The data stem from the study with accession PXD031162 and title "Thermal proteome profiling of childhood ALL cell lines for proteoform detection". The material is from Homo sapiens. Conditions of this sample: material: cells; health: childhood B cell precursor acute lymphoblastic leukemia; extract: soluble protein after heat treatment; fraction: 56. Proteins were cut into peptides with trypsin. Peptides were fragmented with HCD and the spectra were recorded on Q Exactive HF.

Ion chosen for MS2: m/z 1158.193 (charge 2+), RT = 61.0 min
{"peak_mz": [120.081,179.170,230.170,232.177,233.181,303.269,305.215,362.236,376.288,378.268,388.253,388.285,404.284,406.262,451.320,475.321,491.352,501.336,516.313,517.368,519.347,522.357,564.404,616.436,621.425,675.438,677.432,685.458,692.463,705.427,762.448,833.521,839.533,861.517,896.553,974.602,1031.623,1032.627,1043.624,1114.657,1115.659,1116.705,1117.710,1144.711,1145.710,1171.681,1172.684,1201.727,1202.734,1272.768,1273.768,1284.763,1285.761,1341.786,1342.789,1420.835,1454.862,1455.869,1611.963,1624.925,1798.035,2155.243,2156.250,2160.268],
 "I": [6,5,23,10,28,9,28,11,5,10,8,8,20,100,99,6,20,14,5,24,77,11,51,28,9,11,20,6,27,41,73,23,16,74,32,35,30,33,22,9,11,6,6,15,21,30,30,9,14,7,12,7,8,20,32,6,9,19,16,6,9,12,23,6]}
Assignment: (+304.21)-TIWGVLGLGAFGFQLK(+304.21) [near certain, 99%]
Modified residues: a TMTpro tag on the N-terminus and a TMTpro tag on K16
Molecular formula: C100[13C]14H177N21[15N]4O25
Calculated monoisotopic mass: 2314.3699 Da
Protein: 3'(2'),5'-bisphosphate nucleotidase 1 (BPNT1, O95861)
Measured neutral mass: 2314.371 Da
Assigned peaks: immonium F = 120.08; whole tag = 305.22; a1 = 378.27; b1 = 406.26; y1 = 451.32; a2 = 491.35; b2-H2O = 501.34; b2 = 519.35; y2 = 564.40; y3-NH3 = 675.44; a3 = 677.43; y3 = 692.46; b3 = 705.43; b4 = 762.45; a5 = 833.52; y4 = 839.53; b5 = 861.52; y5 = 896.55; b6 = 974.60; b7 = 1031.62; b7 iso1 = 1032.63; y6 = 1043.62; y7 = 1114.66; y7 iso1 = 1115.66; a8 = 1116.71; a8 iso1 = 1117.71; b8 = 1144.71; b8 iso1 = 1145.71; y8 = 1171.68; y8 iso1 = 1172.68; b9 = 1201.73; b10 = 1272.77; y9 = 1284.76; y9 iso1 = 1285.76; y10 = 1341.79; y10 iso1 = 1342.79; y11 = 1454.86